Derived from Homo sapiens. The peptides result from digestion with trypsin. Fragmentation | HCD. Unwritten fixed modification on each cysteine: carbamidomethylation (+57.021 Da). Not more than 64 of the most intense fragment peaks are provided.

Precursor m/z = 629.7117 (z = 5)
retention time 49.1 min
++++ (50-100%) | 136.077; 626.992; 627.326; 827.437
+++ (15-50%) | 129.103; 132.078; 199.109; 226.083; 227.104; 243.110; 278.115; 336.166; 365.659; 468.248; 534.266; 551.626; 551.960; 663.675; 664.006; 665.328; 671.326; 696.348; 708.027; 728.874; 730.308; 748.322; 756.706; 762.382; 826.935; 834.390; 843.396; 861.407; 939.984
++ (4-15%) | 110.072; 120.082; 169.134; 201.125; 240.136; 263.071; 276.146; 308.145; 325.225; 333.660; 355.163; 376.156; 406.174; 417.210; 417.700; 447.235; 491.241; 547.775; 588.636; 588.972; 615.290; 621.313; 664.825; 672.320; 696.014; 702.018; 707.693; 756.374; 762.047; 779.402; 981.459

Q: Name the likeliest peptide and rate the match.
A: EKDIM[Oxidation]DLYNQPEPVKSFLFYHSQSGR
Confidence: 99%

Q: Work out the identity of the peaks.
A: 136.077 [immonium Y]; 627.326 [y16³⁺ 13C]; 827.437 [y14²⁺ 13C]; 626.992 [y16³⁺]; 551.960 [y14³⁺ 13C]; 826.935 [y14²⁺]; 534.266 [y5]; 939.984 [y16²⁺]; 551.626 [y14³⁺]; 748.322 [b6]; 671.326 [y6]; 227.104 [internal-PE]; 730.308 [b6-H2O]; 762.382 [y19³⁺ 13C]; 199.109 [internal-PE-CO]; 243.110 [internal-NQ]; 708.027 [y18³⁺ 13C]; 728.874 [y12²⁺]; 278.115 [internal-YN]; 834.390 [y7]; 468.248 [b4-H2O]; 336.166 [y6²⁺]; 843.396 [b7-H2O]; 665.328 [y11²⁺ 13C]; 365.659 [b6-H2O²⁺]; 861.407 [b7]; 762.047 [y19³⁺]; 981.459 [y8]; 417.700 [y7²⁺]; 664.825 [y11²⁺]; 707.693 [y18³⁺]; 240.136 [b2-H2O]; 376.156 [internal-DIM[Oxidation]]; 120.082 [immonium F]; 110.072 [immonium H]; 355.163 [b3-H2O]; 447.235 [y4]; 615.290 [b5-H2O]; 406.174 [internal-YNQ]; 263.071 [internal-M[Oxidation]D]; 621.313 [y10²⁺]; 547.775 [y9²⁺]; 308.145 [b5-H2O²⁺]; 325.225 [internal-PVK]

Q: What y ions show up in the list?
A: y4, y5, y6, y7, y8, y9, y10, y11, y12, y14, y16, y18 and y19.

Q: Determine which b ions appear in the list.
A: b6 and b7.

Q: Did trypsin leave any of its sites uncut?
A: 2, located after K2 and K15.

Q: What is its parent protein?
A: Interleukin-36 alpha (IL36A, Q9UHA7), residues 89 to 114.